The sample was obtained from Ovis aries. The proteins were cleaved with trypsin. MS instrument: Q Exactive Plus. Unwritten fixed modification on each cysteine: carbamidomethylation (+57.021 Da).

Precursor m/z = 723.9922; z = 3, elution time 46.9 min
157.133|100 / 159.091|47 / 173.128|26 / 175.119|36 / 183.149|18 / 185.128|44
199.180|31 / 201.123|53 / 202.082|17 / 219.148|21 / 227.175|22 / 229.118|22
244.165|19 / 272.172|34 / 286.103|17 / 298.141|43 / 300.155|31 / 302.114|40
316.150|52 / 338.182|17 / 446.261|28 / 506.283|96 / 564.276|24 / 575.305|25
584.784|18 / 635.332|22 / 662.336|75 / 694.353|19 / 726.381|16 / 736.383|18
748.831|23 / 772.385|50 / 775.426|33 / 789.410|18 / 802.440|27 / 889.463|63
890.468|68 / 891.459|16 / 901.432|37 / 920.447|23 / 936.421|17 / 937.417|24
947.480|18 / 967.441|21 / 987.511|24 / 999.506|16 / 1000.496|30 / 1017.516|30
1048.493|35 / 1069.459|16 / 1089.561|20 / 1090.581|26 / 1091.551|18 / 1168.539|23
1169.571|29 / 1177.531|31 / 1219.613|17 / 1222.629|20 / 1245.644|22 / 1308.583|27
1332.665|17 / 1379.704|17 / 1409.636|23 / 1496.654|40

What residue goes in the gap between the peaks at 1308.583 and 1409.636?
The spacing comes out at 101.053. That corresponds to threonine (T), residue mass 101.048.

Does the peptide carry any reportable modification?
Negative.

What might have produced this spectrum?
ALDSTWSTMEFEHEPHPR 0.99

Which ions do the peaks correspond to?
175.119: y(1), 272.172: y(2), 506.283: y(4), 635.332: y(5), 772.385: y(6), 901.432: y(7), 1048.493: y(8), 1177.531: y(9), 1308.583: y(10), 1409.636: y(11), 1496.654: y(12), 748.831: y(12)^2+, 185.128: b(2), 300.155: b(3), 157.133: a(2), 298.141: internal LDS-H2O, 316.150: internal LDS, 159.091: immonium W